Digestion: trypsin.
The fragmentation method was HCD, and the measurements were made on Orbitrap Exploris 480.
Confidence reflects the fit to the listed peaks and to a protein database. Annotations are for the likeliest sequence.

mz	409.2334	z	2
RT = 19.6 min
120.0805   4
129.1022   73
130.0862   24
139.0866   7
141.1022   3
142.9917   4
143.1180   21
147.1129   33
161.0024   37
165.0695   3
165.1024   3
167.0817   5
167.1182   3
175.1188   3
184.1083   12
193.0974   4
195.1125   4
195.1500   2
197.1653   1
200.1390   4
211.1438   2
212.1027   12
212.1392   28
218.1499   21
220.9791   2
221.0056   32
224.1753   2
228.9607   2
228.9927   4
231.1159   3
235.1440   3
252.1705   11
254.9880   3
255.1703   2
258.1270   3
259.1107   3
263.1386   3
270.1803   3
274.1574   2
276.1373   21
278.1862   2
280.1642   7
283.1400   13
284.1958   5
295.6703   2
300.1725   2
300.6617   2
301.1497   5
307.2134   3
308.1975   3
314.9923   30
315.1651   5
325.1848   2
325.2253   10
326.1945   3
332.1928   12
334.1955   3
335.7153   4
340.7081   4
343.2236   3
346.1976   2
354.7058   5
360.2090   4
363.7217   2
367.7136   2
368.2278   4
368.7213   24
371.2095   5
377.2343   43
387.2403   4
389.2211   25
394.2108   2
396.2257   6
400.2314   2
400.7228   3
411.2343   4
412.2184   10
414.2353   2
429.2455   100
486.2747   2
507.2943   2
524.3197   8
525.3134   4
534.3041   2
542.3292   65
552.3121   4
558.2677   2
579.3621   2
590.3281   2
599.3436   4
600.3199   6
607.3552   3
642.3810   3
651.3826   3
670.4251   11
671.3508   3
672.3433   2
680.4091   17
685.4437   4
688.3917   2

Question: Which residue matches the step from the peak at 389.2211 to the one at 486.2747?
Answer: The gap is 97.0536, which matches proline (P), residue mass 97.0528.

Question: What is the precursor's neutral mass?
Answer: The m/z less the proton mass (1.00728), all multiplied by 2, is 816.452 Da.

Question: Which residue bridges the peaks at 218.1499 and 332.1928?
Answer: The difference is 114.0429, which corresponds to asparagine (N), residue mass 114.0429.

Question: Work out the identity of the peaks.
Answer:
147.1129: y1 +K
218.1499: y2 +A
332.1928: y3 +N
429.2455: y4 +P
542.3292: y5 +L
670.4251: y6 +K
335.7153: y6^2
276.1373: b2 +M(ox)K
389.2211: b3 +L
486.2747: b4 +P
600.3199: b5 +N
300.6617: b5^2
671.3508: b6 +A
129.1022: y1-18
130.0862: y1-17
200.1390: y2-18
315.1651: y3-17
411.2343: y4-18
412.2184: y4-17
212.1392: b2-64
258.1270: b2-18
259.1107: b2-17
325.2253: b3-64
371.2095: b3-18
607.3552: b6-64
377.2343: precursor-64^2
400.2314: precursor-18^2
400.7228: precursor-17^2
283.1400: int. PNA
325.1848: int. LPN
396.2257: int. LPNA

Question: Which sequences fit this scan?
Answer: M(ox)KLPNAK
ID confidence: 0.99

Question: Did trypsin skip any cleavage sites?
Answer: Total missed: 1 (after K2).

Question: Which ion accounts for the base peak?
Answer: m/z 429.2455 is identified as y4, representing the last 4 residues (PNAK), charge 1+.

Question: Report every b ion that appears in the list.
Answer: b2, b3, b4, b5 and b6.

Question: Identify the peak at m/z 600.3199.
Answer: The peak at m/z 600.3199 comes from b5, that is, the first 5 residues (MKLPN), charge 1+.